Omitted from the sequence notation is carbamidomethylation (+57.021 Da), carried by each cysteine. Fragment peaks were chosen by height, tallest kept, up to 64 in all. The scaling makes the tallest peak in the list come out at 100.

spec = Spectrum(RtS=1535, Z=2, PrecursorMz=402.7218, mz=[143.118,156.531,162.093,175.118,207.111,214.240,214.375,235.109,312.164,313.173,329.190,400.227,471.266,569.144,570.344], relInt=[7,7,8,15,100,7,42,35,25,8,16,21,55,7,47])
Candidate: SFVAAPGR (0.99)
Modified residues: none; Chemical formula: C36H57N11O10; Precursor mass error: +0.1 ppm; Share of listed intensity explained: 78%; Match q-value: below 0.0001; Precursor neutral mass: 803.429 Da; Order not shown by the fragments: S1-F2, P6-G7
Fragment ions: y1+ at 175.118, a2+ at 207.111, b2+ at 235.109, y3-NH3+ at 312.164, y3+ at 329.190, y4+ at 400.227, y5+ at 471.266, y6+ at 570.344

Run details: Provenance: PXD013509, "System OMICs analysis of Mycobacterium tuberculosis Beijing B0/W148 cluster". Derived from Mycobacterium tuberculosis. Conditions of this sample: material: cells; medium: Middlebrook 7H9 with OADC; extract: whole-cell lysate, in-gel trypsin digest. Enzyme used for proteolysis: trypsin. Tandem mass spectra were obtained on Q Exactive.